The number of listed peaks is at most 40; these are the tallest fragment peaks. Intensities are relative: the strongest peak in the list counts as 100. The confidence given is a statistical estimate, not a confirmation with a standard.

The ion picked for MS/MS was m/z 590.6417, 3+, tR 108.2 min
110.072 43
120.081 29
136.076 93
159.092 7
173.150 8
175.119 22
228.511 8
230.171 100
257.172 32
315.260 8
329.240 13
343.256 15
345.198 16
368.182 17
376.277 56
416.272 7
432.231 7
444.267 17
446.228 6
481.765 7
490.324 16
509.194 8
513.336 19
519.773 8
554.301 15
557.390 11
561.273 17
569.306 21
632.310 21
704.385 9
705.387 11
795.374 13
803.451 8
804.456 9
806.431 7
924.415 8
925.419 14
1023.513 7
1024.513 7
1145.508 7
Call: [TMT6plex]-SDEAYEYGIHK[TMT6plex] (high, 98%)
Calculated monoisotopic mass: 1768.9038 Da
Matched intensity: 55%
Bonds covered: 7 of 10
Precursor neutral mass: 1768.903 Da
Interpreted peaks:
ion	m/z
imm H	110.072
imm Y	136.076
tag ion	230.171
y2++	257.172
y1	376.277
b2	432.231
y2	513.336
b3	561.273
b4	632.310
b5	795.374
b6	924.415

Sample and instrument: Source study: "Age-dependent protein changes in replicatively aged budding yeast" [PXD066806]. The analysed material came from Saccharomyces cerevisiae. Recorded for this sample: strain: BY4743 (diploid); material: isolated nuclei. Proteolysis: trypsin. The data come from Q Exactive.